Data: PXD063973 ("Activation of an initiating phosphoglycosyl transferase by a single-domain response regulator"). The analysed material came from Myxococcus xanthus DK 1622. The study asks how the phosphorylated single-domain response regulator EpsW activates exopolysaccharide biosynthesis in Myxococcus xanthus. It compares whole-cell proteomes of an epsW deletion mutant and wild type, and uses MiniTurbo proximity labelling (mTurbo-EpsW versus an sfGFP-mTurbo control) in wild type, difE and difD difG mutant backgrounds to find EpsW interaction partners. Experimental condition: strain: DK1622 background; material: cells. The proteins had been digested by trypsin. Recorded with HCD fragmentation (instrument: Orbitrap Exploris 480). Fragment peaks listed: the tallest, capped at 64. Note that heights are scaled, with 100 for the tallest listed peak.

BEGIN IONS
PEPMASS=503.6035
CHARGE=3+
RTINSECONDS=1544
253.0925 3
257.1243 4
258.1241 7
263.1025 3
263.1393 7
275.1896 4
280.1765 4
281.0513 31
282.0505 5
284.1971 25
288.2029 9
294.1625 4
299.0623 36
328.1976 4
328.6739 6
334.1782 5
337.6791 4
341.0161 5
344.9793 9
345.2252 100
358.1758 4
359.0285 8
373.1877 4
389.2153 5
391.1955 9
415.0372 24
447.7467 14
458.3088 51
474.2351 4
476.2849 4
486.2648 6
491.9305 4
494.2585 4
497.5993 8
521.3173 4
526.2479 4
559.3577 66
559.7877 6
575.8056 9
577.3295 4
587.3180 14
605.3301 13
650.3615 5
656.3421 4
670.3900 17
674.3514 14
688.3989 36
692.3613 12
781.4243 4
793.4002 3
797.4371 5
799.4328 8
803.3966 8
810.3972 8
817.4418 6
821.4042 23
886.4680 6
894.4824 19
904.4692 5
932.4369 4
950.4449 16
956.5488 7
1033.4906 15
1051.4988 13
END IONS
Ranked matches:
- KFDLTSEETLIGR, 98%
Elemental formula: C66H109N17O23
Theoretical neutral mass: 1507.7882 Da
Intensity explained: 64%
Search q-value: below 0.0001
Source protein: diguanylate cyclase (MXAN_4029, Q1D565)
Organism: Myxococcus xanthus
Measured neutral mass: 1507.789 Da
Residues whose order the peaks leave open: K1-D3, L4-T5, I11-R13
Peak labels:
- 345.2252: y3
- 458.3088: y4
- 559.3577: y5
- 688.3989: y6
- 817.4418: y7
- 904.4692: y8
- 391.1955: b3
- 605.3301: b5
- 692.3613: b6
- 821.4042: b7
- 950.4449: b8
- 1051.4988: b9
- 526.2479: b9^2
- 328.1976: y3-NH3
- 670.3900: y6-H2O
- 799.4328: y7-H2O
- 886.4680: y8-H2O
- 494.2585: y9-H2O^2
- 373.1877: b3-H2O
- 486.2648: b4-H2O
- 587.3180: b5-H2O
- 294.1625: b5-H2O^2
- 674.3514: b6-H2O
- 337.6791: b6-H2O^2
- 803.3966: b7-H2O
- 932.4369: b8-H2O
- 1033.4906: b9-H2O
- 497.5993: prec-H2O^3
- 263.1025: internal FD
- 284.1971: internal LIG